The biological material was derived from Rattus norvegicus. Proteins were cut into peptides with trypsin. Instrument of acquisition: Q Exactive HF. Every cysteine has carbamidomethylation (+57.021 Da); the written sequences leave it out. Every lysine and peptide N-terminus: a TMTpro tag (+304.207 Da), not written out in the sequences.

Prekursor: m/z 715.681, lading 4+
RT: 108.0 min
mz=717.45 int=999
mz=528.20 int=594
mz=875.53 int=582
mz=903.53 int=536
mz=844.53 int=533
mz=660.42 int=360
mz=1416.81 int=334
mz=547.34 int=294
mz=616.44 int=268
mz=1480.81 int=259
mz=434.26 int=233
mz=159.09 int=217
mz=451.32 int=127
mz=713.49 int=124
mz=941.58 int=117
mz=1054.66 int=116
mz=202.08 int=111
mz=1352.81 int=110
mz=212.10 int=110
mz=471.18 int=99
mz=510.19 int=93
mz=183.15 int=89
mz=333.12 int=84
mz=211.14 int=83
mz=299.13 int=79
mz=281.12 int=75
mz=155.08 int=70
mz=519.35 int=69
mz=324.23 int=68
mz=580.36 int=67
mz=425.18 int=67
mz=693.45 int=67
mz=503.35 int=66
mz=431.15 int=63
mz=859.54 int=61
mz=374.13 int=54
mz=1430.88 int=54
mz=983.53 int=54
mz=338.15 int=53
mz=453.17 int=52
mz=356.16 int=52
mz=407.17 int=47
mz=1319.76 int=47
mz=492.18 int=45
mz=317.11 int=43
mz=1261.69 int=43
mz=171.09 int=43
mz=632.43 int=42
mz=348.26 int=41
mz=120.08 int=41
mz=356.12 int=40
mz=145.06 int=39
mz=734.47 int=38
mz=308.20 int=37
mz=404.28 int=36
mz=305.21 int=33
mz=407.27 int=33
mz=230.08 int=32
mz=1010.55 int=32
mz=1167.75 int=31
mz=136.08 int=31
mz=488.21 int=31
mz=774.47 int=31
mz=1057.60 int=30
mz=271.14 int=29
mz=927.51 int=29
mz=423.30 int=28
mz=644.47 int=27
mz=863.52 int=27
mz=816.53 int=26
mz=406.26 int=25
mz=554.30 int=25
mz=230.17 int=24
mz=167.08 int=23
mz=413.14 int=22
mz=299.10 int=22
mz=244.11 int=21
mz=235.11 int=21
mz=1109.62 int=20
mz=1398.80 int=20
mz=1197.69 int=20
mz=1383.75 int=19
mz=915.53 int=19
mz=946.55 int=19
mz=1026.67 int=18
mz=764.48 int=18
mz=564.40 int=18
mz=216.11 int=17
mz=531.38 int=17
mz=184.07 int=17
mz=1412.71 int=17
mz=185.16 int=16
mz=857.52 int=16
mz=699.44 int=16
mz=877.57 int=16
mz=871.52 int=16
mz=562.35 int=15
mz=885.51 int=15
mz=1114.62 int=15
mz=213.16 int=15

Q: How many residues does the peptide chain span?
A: It has 20 residues.

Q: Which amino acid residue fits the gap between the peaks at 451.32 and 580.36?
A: The gap equals 129.04 and corresponds to glutamate (E), which has a residue mass of 129.04.

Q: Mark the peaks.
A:
mz,ion
451.32,y1 +K
580.36,y2 +E
693.45,y3 +L
927.51,y5 +SM[+15.9949]
1383.75,y9
1480.81,y10 +P
903.53,y13(2+) +LVL
404.28,b1 +V
503.35,b2 +V
616.44,b3 +L
713.49,b4 +P
844.53,b5 +M
941.58,b6 +P
1054.66,b7 +I
1167.75,b8 +L
562.35,y2-H2O
863.52,y5-CH4SO
1010.55,y6-CH4SO
1109.62,y7-CH4SO
1319.76,y9-CH4SO
1416.81,y10-CH4SO
871.52,y13-CH4SO(2+)
816.53,a5
1026.67,a7
308.20,int(LPP)
324.23,int(PIL)
407.27,int(VLPP)
423.30,int(PILV)
554.30,int(PPIVM[+15.9949])
305.21,tag ion

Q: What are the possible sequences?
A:
- VVLPMPILVLPPIVM[+15.9949]SM[+15.9949]LEK	0.99

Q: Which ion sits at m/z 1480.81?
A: That peak, m/z 1480.81, is y10: the last 10 residues (PPIVMSMLEK), charge 1+.

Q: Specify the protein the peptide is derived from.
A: Sideroflexin-5 (Sfxn5, Q8CFD0), residues 259 to 278.

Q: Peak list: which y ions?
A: y1, y2, y3, y5, y9, y10 and y13.

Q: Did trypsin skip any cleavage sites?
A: Missed cleavages: none.